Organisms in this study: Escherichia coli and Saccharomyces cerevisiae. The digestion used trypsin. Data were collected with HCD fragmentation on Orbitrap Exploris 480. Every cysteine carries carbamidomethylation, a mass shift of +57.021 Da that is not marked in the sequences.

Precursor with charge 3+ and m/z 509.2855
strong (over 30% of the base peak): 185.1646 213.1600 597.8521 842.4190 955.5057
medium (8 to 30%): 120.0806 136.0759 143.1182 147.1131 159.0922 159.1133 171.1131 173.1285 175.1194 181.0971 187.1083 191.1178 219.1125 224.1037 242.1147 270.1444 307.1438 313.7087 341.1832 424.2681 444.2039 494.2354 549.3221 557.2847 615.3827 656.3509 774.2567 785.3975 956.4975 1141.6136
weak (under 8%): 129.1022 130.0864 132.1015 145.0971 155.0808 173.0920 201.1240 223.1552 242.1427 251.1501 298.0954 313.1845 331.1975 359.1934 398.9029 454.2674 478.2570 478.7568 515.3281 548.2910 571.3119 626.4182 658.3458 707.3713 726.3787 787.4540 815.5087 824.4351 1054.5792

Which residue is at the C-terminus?
The residue is lysine (K).

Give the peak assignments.
ion	m/z
y1	147.1131
y2	307.1438
y3	444.2039
y4	557.2847
y5	656.3509
y6	785.3975
y7	842.4190
y8	955.5057
y8^2	478.2570
y9	1054.5792
y10	1141.6136
y10^2	571.3119
b2	213.1600
y1-18	129.1022
y1-17	130.0864
b5-18	454.2674
a2	185.1646
internal VA-28	143.1182
internal AT-28	145.0971
internal AT-18	155.0808
internal SV-28	159.1133
internal VA	171.1131
internal AT	173.0920
internal SV	187.1083
internal LH-28	223.1552
internal LH	251.1501
internal HC	298.0954
internal VATS	359.1934
y8^2+i	478.7568

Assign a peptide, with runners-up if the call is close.
IVATSVLGEVLHCK
Estimated probability: 0.99

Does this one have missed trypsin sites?
No, none.

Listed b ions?
b2.

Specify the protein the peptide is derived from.
HTH-type transcriptional regulator MalT (malT, Q8X701, Escherichia coli), residues 488 to 501.